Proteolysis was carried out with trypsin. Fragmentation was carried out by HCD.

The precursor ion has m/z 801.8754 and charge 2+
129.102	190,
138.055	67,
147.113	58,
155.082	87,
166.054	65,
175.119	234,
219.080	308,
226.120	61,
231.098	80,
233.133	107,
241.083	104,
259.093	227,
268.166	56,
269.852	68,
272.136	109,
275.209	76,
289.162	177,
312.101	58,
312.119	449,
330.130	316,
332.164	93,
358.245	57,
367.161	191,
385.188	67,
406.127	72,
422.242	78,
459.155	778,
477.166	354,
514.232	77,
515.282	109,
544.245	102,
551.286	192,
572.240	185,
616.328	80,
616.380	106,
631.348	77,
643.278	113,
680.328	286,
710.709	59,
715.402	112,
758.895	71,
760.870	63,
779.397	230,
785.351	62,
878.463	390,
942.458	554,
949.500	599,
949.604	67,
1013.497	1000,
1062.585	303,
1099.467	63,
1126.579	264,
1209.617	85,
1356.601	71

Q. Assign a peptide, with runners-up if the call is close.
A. EEAM[+15.9949]IAYVEEM[+15.9949]KK
Estimated probability: 99%

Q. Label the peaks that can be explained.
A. 1013.497 is y8, 459.155 is b4-H2O, 949.500 is y8-CH4SO, 942.458 is y7, 312.119 is b3-H2O, 878.463 is y7-CH4SO, 477.166 is b4, 330.130 is b3, 219.080 is int AM[+15.9949], 1062.585 is y9-CH4SO, 680.328 is y5, 1126.579 is y9, 779.397 is y6, 259.093 is b2, 551.286 is y4, 129.102 is y1-H2O, 572.240 is b5-H2O, 643.278 is b6-H2O, 715.402 is y6-CH4SO, 241.083 is b2-H2O, 332.164 is int AM[+15.9949]I, 1209.617 is y10-CH4SO, 616.328 is y5-CH4SO, 231.098 is a2, 422.242 is y3, 275.209 is y2, 406.127 is int EEM[+15.9949], 147.113 is y1, 358.245 is y3-CH4SO